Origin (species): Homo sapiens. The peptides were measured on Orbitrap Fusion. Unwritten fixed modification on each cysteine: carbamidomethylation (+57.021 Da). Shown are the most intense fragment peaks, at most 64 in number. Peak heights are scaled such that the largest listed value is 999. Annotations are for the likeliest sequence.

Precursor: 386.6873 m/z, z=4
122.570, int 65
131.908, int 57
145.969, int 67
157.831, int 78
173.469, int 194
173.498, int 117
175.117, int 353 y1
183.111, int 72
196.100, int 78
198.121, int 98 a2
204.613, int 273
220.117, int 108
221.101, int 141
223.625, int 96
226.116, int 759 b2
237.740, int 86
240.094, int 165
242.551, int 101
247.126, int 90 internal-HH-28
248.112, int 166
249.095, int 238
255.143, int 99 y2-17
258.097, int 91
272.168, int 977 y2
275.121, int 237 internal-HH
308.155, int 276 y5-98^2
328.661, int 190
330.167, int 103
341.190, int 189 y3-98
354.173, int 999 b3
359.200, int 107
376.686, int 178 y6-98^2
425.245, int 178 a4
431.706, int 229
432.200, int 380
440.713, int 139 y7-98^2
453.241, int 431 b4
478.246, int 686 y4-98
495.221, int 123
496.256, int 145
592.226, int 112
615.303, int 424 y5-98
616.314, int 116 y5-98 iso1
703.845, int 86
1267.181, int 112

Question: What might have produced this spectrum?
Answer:
  PQQVIQHHHS[Phospho]PR (confidence 99%)

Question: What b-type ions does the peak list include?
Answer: b2, b3 and b4.

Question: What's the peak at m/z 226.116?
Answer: The m/z 226.116 peak is b2, meaning the first 2 residues (PQ), charge 1+.

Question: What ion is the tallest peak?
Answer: That's b3 at m/z 354.173, in other words the first 3 residues (PQQ), charge 1+.

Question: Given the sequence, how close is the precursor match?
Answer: The calculated m/z equals 386.6874; accordingly, the error equals -0.3 ppm.